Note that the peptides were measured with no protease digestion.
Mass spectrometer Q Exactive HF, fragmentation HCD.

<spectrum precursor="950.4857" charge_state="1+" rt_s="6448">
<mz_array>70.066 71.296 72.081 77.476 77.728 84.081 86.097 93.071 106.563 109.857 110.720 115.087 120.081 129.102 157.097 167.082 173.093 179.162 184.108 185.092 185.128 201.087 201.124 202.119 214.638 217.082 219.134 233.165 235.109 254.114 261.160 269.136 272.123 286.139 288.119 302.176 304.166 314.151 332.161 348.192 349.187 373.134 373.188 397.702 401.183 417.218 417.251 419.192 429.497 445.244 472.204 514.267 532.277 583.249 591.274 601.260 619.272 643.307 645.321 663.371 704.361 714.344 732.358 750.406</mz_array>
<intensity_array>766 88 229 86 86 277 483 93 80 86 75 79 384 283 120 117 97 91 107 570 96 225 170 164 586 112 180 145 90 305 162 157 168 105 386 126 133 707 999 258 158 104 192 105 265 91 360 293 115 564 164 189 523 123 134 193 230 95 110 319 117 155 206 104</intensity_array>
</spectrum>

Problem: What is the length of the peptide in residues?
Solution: 9 residues.

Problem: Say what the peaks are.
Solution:
- immonium P, 70.066
- immonium L/I, 86.097
- immonium F, 120.081
- a2, 173.093
- b2, 201.087
- y2-H2O, 201.124
- y2, 219.134
- int. SPS-H2O, 254.114
- int. SPS, 272.123
- b3, 288.119
- int. PSF-H2O, 314.151
- int. PSF, 332.161
- int. SFL, 348.192
- int. SPSF, 419.192
- int. PSFL, 445.244
- b5, 472.204
- int. PSFLS, 532.277
- a6, 591.274
- b6-H2O, 601.260
- b6, 619.272
- y6, 663.371
- a7, 704.361
- b7-H2O, 714.344
- b7, 732.358
- y7, 750.406

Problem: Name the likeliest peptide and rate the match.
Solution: AESPSFLSL [99%]

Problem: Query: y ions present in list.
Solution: y2, y6 and y7.

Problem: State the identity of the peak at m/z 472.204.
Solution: m/z 472.204 is assigned as b5, that is, the first 5 residues (AESPS), charge 1+.

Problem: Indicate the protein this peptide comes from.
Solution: Cytoplasmic protein NCK2 (NCK2, O43639), residues 174 to 182.

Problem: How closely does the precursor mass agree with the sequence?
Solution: By calculation the m/z is 950.4829, which means an error of +2.9 ppm.